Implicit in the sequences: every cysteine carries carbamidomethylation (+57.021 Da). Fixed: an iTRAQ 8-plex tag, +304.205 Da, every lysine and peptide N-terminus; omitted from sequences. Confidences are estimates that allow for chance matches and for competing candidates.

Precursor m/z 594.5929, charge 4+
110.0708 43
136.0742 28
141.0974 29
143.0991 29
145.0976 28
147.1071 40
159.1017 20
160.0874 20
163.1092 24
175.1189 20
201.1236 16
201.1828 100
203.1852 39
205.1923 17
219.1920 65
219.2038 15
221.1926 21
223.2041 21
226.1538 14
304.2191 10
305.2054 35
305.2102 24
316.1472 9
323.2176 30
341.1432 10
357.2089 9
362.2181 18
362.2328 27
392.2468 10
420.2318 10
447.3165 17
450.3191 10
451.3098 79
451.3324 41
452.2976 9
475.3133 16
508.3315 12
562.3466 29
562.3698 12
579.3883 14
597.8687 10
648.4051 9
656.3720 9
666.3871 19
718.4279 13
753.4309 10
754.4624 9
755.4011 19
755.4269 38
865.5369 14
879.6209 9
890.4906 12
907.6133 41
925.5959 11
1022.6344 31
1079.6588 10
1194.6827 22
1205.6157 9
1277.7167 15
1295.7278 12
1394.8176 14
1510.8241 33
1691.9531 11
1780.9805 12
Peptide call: GLKN(+0.98)GN(+0.98)TVDLSSQK, probability 0.98
Modifications: deamidation on N4 and deamidation on N6 | Calculated mass: 2374.3472 Da | Bond coverage: 11 of 13 | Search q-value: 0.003 | Precursor neutral mass: 2374.342 Da | Residues the ladder does not order: S11-Q13
Labelled peaks: 305.2102 = cleaved tag | 316.1472 = int N(+0.98)TV | 362.2328 = b1 | 447.3165 = a2 | 451.3098 = y1 | 475.3133 = b2 | 562.3466 = y2-NH3 | 648.4051 = y3-H2O | 753.4309 = y4 | 755.4269 = b9 2+ | 879.6209 = a3 | 890.4906 = b12-NH3 2+ | 907.6133 = b3 | 1022.6344 = b4 | 1079.6588 = b5 | 1194.6827 = b6 | 1277.7167 = b7-H2O | 1295.7278 = b7 | 1394.8176 = b8 | 1691.9531 = b11-H2O

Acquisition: Species sampled: Arachis hypogaea. The protease here was trypsin. Analysis was carried out on TripleTOF 5600.